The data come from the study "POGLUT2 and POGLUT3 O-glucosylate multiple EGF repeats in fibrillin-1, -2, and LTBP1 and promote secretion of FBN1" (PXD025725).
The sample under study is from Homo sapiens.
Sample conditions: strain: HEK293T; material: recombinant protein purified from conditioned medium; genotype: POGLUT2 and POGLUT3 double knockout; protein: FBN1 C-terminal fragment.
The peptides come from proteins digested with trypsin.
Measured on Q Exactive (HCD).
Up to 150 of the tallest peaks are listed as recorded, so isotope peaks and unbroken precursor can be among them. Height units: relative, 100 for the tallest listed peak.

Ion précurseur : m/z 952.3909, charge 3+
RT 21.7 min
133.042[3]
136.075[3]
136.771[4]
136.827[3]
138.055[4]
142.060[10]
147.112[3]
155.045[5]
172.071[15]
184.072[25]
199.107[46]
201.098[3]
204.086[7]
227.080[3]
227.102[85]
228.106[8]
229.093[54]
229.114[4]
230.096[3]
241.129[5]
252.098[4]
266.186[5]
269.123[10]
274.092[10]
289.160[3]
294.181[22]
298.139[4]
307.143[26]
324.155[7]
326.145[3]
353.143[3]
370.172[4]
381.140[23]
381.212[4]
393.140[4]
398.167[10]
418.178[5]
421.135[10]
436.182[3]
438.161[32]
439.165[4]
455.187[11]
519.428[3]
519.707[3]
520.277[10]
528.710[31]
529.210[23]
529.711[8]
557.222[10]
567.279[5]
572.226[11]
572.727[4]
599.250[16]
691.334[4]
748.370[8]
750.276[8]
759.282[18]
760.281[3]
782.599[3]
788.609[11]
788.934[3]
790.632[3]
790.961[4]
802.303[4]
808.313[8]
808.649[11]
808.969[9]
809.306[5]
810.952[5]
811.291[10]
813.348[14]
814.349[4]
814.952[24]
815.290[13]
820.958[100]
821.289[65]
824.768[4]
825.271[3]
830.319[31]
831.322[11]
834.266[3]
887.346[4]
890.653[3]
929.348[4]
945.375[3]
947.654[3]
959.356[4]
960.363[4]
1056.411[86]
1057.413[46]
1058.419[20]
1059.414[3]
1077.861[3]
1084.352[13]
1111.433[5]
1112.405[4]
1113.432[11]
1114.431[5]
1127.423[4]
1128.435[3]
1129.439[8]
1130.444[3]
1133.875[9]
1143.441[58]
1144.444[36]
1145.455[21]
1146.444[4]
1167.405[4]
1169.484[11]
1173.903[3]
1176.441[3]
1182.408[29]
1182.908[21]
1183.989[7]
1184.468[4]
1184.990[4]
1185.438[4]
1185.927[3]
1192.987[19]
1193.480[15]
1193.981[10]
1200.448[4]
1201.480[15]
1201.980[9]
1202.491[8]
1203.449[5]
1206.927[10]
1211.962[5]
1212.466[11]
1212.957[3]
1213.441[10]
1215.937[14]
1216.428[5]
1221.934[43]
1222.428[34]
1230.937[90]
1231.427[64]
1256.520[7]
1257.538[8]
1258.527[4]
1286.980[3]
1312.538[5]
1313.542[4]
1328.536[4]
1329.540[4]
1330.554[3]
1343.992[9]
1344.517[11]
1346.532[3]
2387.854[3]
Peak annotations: 147.112 -> y1 +K, 307.143 -> y2 +C(+57.02), 436.182 -> y3 +E, 599.250 -> y4 +Y, 759.282 -> y5 +C(+57.02), 830.319 -> y6 +A, 959.356 -> y7 +E, 1056.411 -> y8 +P, 528.710 -> y8 2+, 1143.441 -> y9 +S, 572.226 -> y9 2+, 1256.520 -> y10 +L, 172.071 -> b2 +GN, 269.123 -> b3 +P, 455.187 -> b4 +E(+57.02), 748.370 -> b7 +PPV, 418.178 -> y3-H2O, 519.707 -> y8-H2O 2+, 155.045 -> b2-NH3, 252.098 -> b3-NH3, 438.161 -> b4-NH3, 241.129 -> a3, 294.181 -> int PPV, 298.139 -> int PEA, 381.212 -> int PPVS, 398.167 -> int NPE(+57.02), 421.135 -> int SGEM(+15.99), 567.279 -> int PPVSGE, 750.276 -> int PEAC(+57.02)YE, 133.042 -> immonium C(cam), 136.075 -> immonium Y, 439.165 -> b4-NH3 iso1, 529.210 -> y8 2+ iso1, 529.711 -> y8 2+ iso2, 572.727 -> y9 2+ iso1, 760.281 -> y5 iso1, 831.322 -> y6 iso1, 960.363 -> y7 iso1, 1057.413 -> y8 iso1, 1058.419 -> y8 iso2, 1059.414 -> y8 iso3, 1144.444 -> y9 iso1, 1145.455 -> y9 iso2
Proposed sequence: GNPE(+57.02)PPVSGEM(+15.99)DDNSLSPEAC(+57.02)YEC(+57.02)K
Estimated probability: 15%
Next best: GNPEPPVSGE(+57.02)M(+15.99)DDNSLSPEAC(+57.02)YEC(+57.02)K [10%]; GNPEPPVSGEM(+15.99)DD(+57.02)NSLSPEAC(+57.02)YEC(+57.02)K [10%]; GNPEPPVSGEM(+15.99)D(+57.02)DNSLSPEAC(+57.02)YEC(+57.02)K [10%]
The peaks do not settle the modification site.
Precursor neutral mass: 2854.151 Da